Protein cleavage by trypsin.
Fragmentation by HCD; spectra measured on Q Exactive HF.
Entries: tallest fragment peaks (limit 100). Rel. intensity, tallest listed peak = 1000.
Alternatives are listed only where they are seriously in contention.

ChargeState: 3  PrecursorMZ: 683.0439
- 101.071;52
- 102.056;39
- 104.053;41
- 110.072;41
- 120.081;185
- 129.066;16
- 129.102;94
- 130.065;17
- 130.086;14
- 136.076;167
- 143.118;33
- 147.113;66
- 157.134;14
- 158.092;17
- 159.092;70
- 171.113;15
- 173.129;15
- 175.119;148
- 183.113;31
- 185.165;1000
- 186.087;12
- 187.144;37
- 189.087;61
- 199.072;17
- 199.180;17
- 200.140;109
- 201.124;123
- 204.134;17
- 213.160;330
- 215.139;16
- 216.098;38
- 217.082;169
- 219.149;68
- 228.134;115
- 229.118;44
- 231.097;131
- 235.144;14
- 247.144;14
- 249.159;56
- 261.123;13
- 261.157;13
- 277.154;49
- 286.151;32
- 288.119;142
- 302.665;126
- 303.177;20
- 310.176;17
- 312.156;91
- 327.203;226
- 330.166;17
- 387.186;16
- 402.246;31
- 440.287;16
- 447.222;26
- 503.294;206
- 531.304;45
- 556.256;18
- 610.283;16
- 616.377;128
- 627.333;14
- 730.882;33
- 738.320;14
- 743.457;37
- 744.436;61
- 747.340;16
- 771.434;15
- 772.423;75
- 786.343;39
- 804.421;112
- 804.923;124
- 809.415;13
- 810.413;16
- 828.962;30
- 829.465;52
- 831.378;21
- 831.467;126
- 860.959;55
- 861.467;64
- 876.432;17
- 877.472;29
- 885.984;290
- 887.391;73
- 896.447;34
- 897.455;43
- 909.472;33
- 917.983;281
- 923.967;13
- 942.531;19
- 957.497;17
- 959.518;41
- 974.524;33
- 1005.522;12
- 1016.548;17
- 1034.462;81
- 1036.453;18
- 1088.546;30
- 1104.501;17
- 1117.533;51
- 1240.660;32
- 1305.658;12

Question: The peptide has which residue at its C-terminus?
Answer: R, that is, arginine.

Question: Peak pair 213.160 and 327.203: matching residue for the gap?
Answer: Measured gap 114.043 versus residue mass 114.043: a match to asparagine (N).

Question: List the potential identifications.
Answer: VINLFRPTM[+15.9949]GASQITVQR [99%]

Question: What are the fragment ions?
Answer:
101.071  imm(Q)
104.053  imm(M)
120.081  imm(F)
129.066  GA internal
158.092  y1-NH3
173.129  TV-CO internal
175.119  y1
183.113  TV-H2O internal
185.165  a2
187.144  IT-CO internal
200.140  IN-CO internal
201.124  TV internal
213.160  b2
215.139  IT internal
216.098  SQ internal
228.134  IN internal
286.151  y2-NH3
303.177  y2
310.176  b3-NH3
327.203  b3
402.246  y3
440.287  b4
503.294  y4
531.304  NLFR internal
616.377  y5
730.882  y13²⁺
743.457  b6
744.436  y6
772.423  y14-CH4SO²⁺
804.421  y14²⁺
804.923  y14²⁺ iso1
828.962  y15-CH4SO²⁺
829.465  y15-CH4SO²⁺ iso1
831.467  y7
860.959  y15²⁺
861.467  y15²⁺ iso1
885.984  y16-CH4SO²⁺
909.472  y16-NH3²⁺
917.983  y16²⁺
942.531  y17-CH4SO²⁺
959.518  y9
974.524  y17²⁺
1088.546  y10-H2O
1240.660  y12-CH4SO

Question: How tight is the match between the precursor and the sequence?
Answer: Calculated m/z: 683.0421; error: +2.7 ppm.